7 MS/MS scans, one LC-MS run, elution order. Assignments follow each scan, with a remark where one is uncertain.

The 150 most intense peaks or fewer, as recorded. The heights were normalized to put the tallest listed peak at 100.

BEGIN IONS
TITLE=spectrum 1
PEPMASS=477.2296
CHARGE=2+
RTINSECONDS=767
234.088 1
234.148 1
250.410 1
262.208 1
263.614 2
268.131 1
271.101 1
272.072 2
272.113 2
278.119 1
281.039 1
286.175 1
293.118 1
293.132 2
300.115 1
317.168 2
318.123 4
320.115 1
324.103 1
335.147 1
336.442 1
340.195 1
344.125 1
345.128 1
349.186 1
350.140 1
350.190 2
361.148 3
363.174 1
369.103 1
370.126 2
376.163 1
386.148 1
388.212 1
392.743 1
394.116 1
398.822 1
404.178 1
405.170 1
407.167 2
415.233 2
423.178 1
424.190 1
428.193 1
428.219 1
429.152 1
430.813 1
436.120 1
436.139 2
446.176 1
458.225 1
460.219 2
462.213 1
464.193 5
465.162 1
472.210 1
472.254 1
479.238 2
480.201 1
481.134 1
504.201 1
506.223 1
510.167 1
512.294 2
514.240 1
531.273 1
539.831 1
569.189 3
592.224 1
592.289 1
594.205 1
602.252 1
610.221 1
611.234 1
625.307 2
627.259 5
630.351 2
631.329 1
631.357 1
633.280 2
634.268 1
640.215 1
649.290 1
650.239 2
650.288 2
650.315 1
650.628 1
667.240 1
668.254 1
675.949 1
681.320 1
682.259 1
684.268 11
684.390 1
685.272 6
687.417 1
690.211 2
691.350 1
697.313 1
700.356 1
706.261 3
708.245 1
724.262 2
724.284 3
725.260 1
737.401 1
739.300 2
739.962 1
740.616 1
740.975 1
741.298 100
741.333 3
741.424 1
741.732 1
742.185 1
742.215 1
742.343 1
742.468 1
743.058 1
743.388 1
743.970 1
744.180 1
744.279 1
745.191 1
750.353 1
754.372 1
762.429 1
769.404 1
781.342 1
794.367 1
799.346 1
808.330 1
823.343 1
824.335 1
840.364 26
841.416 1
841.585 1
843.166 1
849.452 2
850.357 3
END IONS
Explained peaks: y2 +C(+57.02)R (335.147), y3 +E (464.193), y4 +Y (627.259), y5 +G (684.268), y6 +G (741.298), y7 +V (840.364), y2-NH3 (318.123), y3-H2O (446.176), y4-NH3 (610.221), y5-NH3 (667.240), y6-NH3 (724.262), y7-NH3 (823.343), b5-H2O (472.254), int. GYEC(+57.02) (510.167), y5 M+1 (685.272), y6-NH3 M+1 (725.260)
Possible identities:
#1 IVGGYEC(+57.02)R (99%)
Modifications: carbamidomethylation on C7 | Observed mass: 952.445 Da | Residues the ladder does not order: C7-R8

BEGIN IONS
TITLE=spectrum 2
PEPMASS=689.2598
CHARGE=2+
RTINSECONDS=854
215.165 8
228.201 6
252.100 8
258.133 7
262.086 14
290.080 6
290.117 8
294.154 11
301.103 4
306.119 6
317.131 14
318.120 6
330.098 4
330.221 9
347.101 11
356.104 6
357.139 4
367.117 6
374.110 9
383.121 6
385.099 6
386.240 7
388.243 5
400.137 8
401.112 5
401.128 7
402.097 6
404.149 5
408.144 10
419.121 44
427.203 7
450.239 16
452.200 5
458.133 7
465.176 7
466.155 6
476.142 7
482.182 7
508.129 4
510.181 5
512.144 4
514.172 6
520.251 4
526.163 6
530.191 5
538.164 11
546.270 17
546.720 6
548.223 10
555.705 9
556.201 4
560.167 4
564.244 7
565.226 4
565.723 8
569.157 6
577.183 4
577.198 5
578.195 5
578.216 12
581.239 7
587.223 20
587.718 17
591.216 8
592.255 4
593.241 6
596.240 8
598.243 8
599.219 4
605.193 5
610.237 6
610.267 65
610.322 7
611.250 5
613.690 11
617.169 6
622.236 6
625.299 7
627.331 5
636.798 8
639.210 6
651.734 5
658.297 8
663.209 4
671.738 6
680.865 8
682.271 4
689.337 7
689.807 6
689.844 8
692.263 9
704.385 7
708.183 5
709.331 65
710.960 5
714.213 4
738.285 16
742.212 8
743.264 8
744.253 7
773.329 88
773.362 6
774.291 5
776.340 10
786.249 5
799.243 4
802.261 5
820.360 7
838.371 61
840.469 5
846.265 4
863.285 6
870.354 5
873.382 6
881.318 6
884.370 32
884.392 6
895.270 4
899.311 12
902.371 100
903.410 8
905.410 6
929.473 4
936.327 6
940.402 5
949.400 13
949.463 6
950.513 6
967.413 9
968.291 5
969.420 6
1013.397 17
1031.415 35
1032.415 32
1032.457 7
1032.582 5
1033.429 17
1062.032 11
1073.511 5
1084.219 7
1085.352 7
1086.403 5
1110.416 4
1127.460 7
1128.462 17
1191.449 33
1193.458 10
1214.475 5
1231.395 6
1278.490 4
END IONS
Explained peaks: y4 (450.239), y5 +C(+57.02) (610.267), y6 +Y (773.329), y7 +E (902.371), y8 +E (1031.415), y9 +C(+57.02) (1191.449), b3 +GEC(+57.02) (347.101), b4 +E (476.142), b10 (1231.395), y4-CH4SO (386.240), y5-CH4SO (546.270), y5-NH3 (593.241), y6-CH4SO (709.331), y7-CH4SO (838.371), y7-H2O (884.370), y8-CH4SO (967.413), y8-H2O (1013.397), y9-H2O^2 (587.223), b4-H2O (458.133), int. EC(+57.02)E-H2O (401.112), int. EC(+57.02)E (419.121), y8 M+1 (1032.415)
Possible identities:
#1 GEC(+57.02)EEYC(+57.02)GVM(+15.99)K (99%)
Modifications: carbamidomethylation on C3, carbamidomethylation on C7 and oxidation on M10 | Observed mass: 1376.505 Da | Residues the ladder does not order: G1-E2, G8-M10

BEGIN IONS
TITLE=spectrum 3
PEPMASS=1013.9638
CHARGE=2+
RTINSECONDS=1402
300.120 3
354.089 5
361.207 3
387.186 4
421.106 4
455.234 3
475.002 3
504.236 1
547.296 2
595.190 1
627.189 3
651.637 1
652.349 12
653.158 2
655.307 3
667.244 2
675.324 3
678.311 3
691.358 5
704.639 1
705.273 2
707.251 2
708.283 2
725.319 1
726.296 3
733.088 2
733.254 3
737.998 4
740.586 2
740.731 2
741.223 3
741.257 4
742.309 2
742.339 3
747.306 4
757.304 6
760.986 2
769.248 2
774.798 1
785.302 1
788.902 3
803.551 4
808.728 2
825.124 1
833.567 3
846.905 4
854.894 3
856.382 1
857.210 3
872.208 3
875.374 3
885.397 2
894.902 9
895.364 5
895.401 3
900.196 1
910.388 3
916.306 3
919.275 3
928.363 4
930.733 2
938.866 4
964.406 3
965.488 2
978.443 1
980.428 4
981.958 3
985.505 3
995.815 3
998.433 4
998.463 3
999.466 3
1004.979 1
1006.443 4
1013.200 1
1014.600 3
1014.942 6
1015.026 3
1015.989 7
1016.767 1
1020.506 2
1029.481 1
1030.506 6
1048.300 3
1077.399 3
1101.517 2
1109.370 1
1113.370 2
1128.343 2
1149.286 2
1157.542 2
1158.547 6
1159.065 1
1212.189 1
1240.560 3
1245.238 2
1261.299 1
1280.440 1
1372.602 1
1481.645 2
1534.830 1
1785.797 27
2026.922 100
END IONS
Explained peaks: y3 +DVK (361.207), y7 (675.324), y10 +PEQ (1029.481), y12 +GA (1157.542), y18 (1785.797), b6 (655.307), b7 +S (742.339), b10 +QGA (998.463), b14 (1481.645), y14-NH3^2 (678.311), b7-NH3 (725.319), b9-NH3 (910.388), b10-H2O (980.428), precursor-H2O^2 (1004.979), precursor (2026.922), b10 M+1 (999.466)
Possible identities:
#1 LQPDSNSQGAPEQEGGADVK (90%)
Modifications: none | Observed mass: 2025.913 Da | Residues the ladder does not order: L1-Q2, P3-N6, G9-A10, P11-Q13, G15-A17, D18-K20

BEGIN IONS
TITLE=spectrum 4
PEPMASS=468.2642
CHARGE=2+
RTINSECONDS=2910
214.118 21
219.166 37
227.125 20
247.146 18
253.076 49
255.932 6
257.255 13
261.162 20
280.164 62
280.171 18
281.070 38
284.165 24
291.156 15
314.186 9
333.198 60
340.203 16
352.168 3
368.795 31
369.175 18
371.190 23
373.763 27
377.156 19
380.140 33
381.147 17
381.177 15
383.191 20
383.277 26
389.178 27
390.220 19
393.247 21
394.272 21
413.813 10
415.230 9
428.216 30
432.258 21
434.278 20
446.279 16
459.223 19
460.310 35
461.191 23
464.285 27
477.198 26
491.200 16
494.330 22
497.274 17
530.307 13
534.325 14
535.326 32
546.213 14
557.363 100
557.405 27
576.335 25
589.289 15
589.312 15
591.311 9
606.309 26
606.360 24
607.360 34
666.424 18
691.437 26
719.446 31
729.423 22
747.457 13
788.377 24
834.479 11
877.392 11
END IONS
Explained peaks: y3 +FVK (393.247), y4 +A (464.285), y5 +A (535.326), y6 +A (606.360), y7 +L (719.446), y8 +D (834.479), y4-H2O (446.279), b4-H2O (383.191)
Possible identities:
#1 TDLAAAFVK (90%)
Modifications: none | Observed mass: 934.514 Da | Residues the ladder does not order: F7-K9

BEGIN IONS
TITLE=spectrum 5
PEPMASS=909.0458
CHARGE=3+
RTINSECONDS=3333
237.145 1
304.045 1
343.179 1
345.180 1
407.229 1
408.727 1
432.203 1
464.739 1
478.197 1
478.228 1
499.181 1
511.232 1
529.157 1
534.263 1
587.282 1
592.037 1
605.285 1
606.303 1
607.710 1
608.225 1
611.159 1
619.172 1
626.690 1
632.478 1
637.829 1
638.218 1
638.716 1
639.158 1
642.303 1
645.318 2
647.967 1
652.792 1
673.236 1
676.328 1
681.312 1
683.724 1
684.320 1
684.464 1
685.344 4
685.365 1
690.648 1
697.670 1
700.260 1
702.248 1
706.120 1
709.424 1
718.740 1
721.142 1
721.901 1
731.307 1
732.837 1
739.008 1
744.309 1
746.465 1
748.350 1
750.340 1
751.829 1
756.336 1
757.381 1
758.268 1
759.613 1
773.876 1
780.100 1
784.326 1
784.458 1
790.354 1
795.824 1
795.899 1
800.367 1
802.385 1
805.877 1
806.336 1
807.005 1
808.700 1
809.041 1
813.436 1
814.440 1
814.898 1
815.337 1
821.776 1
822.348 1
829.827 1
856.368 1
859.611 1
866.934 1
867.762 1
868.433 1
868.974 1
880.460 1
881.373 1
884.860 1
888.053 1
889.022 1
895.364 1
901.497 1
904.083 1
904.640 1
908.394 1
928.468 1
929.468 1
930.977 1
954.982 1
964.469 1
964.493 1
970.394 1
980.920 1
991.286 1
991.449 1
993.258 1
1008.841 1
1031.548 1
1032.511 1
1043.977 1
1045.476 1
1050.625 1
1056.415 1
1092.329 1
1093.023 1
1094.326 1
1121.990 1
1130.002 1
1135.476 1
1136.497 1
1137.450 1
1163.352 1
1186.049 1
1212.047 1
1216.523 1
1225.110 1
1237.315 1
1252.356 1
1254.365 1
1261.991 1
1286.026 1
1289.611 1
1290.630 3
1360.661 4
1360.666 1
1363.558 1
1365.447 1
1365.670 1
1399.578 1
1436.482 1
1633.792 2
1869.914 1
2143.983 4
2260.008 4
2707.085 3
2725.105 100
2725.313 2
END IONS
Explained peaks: y3 +C(+57.02)PR (432.203), y6 +PGV (685.344), y6^2 (343.179), y7 +K (813.436), y8 +D (928.468), y8^2 (464.739), y11^2 +PYT (645.318), y12 +A (1360.661), y14 +C(+57.02)I (1633.792), y15^2 +V (866.934), y16 +H (1869.914), y18^2 +C(+57.02)G (1043.977), y19 +G (2143.983), y7 M+1 (814.440)
Possible identities:
#1 C(+57.02)C(+57.02)FNGC(+57.02)GHVC(+57.02)IAPYTDKPGVC(+57.02)PR (60%)
Observed mass: 2724.116 Da

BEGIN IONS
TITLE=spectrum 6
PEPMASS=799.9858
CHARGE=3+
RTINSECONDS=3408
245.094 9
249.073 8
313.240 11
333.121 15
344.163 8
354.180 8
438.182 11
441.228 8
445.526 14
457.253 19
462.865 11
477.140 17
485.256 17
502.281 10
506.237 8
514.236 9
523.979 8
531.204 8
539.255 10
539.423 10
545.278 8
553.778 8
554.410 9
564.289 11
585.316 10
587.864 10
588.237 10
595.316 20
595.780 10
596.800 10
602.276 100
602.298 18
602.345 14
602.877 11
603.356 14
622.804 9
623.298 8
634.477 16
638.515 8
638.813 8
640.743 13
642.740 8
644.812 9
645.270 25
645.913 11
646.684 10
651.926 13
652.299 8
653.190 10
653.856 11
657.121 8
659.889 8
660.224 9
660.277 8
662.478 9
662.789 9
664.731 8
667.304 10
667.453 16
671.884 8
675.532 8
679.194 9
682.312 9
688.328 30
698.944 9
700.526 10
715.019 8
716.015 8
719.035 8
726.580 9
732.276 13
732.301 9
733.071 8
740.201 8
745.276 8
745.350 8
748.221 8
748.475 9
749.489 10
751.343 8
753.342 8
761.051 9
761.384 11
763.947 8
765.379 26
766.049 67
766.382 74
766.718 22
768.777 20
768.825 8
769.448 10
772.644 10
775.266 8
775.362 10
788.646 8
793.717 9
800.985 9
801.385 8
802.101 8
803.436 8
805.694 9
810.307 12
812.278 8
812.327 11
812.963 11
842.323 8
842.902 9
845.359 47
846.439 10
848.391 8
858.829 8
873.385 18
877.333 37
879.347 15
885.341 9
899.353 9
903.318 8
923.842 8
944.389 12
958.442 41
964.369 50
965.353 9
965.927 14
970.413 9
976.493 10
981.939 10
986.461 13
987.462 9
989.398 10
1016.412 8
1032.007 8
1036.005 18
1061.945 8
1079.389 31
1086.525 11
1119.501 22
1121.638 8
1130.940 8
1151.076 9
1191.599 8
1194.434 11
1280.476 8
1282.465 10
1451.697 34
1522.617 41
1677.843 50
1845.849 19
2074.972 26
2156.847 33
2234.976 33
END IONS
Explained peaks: y5 (602.276), y7 +DC(+57.02) (877.333), y8 +S (964.369), y9 +D (1079.389), y11 +SN (1280.476), y11^2 (640.743), b5 (485.256), b6 +C(+57.02) (645.270), b8 +AE (845.359), b9 +L (958.442), y6-NH3 (745.276), y13-NH3^2 (768.777), a5 (457.253), int. C(+57.02)SND (477.140)
Possible identities:
#1 WGAGIC(+57.02)AELC(+57.02)SNDSDC(+57.02)PNDEK (90%)
Modifications: carbamidomethylation on C6, carbamidomethylation on C10 and carbamidomethylation on C16 | Observed mass: 2396.936 Da | Residues the ladder does not order: W1-I5, A7-E8, S11-N12, D15-C16, P17-K21

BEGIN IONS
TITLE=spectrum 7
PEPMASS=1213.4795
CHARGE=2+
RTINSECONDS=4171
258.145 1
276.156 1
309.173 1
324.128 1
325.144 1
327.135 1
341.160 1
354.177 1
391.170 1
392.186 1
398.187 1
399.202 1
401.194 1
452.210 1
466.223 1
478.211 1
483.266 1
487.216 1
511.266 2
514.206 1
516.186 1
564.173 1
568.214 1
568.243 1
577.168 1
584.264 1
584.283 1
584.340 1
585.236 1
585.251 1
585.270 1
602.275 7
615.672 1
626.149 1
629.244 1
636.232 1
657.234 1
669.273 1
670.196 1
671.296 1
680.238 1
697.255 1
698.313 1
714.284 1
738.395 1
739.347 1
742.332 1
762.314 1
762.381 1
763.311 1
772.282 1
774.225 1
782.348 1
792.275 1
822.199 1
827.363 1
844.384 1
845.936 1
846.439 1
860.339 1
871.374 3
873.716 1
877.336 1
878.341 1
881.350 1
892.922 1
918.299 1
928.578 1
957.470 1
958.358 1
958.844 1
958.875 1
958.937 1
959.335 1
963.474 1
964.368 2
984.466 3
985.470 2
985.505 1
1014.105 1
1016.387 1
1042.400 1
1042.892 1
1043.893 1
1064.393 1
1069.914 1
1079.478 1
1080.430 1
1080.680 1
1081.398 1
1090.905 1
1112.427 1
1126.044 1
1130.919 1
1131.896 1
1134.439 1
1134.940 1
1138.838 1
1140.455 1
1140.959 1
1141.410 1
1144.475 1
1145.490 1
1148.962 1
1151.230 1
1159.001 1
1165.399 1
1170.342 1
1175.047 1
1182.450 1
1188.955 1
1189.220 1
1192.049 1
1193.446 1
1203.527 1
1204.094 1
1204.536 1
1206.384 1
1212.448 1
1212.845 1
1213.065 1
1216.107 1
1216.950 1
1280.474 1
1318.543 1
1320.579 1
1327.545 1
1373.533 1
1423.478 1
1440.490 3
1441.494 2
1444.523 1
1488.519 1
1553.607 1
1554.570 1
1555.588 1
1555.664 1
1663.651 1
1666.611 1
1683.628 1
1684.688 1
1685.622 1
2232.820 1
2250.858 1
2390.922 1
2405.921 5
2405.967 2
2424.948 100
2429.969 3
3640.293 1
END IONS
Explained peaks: y2 +EK (276.156), y5 +PND (602.275), y6 +C(+57.02) (762.314), y7 +D (877.336), y8 +S (964.368), y10 +ND (1193.446), y11 +S (1280.474), y12 +C(+57.02) (1440.490), y13 +L (1553.607), y18^2 (1042.400), y2-H2O (258.145), y4-H2O (487.216), y5-H2O (584.264), y5-NH3 (585.251), y12-NH3 (1423.478), y7 M+1 (878.341), y12 M+1 (1441.494)
Possible identities:
#1 WGVGIC(+57.02)AELC(+57.02)SNDSDC(+57.02)PNDEK (60%)
Observed mass: 2424.944 Da

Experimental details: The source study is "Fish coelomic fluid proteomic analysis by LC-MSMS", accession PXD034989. The enzyme used for digestion was trypsin. Instrument used: timsTOF Pro.